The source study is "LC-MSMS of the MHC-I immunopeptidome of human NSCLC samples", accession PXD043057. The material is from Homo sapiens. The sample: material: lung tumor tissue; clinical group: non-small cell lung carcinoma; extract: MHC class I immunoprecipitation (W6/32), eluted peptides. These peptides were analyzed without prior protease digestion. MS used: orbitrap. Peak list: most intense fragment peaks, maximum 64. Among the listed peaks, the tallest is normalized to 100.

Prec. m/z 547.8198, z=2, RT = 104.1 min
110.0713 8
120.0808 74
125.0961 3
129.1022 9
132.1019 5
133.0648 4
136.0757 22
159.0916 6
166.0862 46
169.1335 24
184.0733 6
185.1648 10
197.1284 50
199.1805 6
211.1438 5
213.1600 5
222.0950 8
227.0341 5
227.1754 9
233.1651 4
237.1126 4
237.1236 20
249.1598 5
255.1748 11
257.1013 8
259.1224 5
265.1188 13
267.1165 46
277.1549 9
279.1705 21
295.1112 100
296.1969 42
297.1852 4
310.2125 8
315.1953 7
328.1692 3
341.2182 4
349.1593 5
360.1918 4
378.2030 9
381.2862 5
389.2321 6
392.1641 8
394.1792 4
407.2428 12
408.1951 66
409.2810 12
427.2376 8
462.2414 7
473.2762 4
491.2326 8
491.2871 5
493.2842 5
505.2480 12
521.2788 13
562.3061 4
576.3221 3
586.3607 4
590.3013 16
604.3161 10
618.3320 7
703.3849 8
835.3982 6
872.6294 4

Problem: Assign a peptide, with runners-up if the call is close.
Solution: MYIIPVVLF
Match confidence: 99%

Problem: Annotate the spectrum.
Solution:
| m/z | ion |
|---|---|
| 120.0808 | immonium F |
| 136.0757 | immonium Y |
| 166.0862 | y1 |
| 169.1335 | internal-PV-CO |
| 185.1648 | internal-VL-CO |
| 197.1284 | internal-PV |
| 199.1805 | internal-II-CO |
| 211.1438 | internal-IP |
| 213.1600 | internal-VL |
| 227.1754 | internal-II |
| 249.1598 | internal-YI-CO |
| 267.1165 | a2 |
| 277.1549 | internal-YI |
| 279.1705 | y2 |
| 295.1112 | b2 |
| 296.1969 | internal-PVV |
| 310.2125 | internal-IPV |
| 408.1951 | b3 |
| 409.2810 | internal-IPVV |
| 493.2842 | a4 |
| 521.2788 | b4 |
| 618.3320 | b5 |

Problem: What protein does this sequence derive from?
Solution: ER membrane protein complex subunit 10 (EMC10, Q5UCC4), residues 228 to 236.